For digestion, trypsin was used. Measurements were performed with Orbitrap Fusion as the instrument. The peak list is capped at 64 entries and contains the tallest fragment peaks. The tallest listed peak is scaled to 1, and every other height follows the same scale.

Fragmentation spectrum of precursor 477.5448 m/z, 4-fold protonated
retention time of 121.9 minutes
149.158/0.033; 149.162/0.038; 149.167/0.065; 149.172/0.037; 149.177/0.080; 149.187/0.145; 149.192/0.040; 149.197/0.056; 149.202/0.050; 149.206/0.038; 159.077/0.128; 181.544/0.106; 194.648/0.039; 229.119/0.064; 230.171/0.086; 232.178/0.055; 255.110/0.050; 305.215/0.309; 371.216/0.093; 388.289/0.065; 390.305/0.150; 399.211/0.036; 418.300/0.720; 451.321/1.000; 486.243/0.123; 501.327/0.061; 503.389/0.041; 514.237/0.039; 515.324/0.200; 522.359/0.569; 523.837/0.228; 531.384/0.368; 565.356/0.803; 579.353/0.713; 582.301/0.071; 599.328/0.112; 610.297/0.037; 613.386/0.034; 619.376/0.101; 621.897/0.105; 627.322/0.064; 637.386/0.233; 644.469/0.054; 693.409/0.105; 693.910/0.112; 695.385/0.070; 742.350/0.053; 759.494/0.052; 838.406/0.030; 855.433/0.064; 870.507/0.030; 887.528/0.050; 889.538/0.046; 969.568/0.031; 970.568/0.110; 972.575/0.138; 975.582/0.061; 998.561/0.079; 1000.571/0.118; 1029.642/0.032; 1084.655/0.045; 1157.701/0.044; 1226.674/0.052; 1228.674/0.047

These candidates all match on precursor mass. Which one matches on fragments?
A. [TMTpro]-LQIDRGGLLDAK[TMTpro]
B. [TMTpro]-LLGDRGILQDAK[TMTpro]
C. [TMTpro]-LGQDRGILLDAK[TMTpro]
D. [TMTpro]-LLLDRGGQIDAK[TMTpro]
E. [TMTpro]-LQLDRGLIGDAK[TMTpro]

(D)
Matching b and y ions: 7 for A, 8 for B, 7 for C, 12 for D and 5 for E.

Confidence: almost certain
Marked peaks: [(229.119, "int. LD"), (305.215, "cleaved tag"), (390.305, "a1+"), (399.211, "int. RGGQ"), (418.300, "b1+"), (451.321, "y1+"), (503.389, "a2+"), (515.324, "b7++"), (522.359, "y2+"), (531.384, "b2+"), (579.353, "b8++"), (619.376, "y3-H2O+"), (637.386, "y3+"), (644.469, "b3+"), (693.409, "b10++"), (693.910, "b10++ 13C"), (759.494, "b4+"), (1029.642, "b7+"), (1157.701, "b8+")]